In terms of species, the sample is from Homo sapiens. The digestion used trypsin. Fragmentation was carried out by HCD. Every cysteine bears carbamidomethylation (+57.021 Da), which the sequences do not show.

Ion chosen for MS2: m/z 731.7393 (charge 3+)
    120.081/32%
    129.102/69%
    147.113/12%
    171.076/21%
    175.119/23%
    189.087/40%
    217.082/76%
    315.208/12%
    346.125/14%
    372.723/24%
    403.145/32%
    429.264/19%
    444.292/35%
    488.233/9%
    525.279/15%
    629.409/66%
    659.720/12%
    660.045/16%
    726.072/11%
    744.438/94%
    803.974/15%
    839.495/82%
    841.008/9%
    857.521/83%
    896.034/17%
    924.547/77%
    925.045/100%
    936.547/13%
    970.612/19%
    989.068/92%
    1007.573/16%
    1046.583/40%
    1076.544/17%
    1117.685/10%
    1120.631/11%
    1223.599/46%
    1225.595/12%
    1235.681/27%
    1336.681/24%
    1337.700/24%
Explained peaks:
* 175.119 = y1
* 444.292 = y4
* 629.409 = y6
* 315.208 = y6^2
* 744.438 = y7
* 372.723 = y7^2
* 857.521 = y8
* 429.264 = y8^2
* 970.612 = y9
* 1117.685 = y10
* 803.974 = y14^2
* 839.495 = y15^2
* 896.034 = y16^2
* 924.547 = y17^2
* 989.068 = y18^2
* 1046.583 = y19^2
* 217.082 = b2
* 346.125 = b3
* 403.145 = b4
* 1076.544 = b10
* 1223.599 = b11
* 1336.681 = b12
* 189.087 = a2
* 726.072 = p-NH3^3
* 120.081 = F immonium
* 925.045 = y17^2+i
Leading candidate: TDEGIAYRGLFIIDGKGVLR (confidence 99%)
Theoretical neutral mass: 2192.1954 Da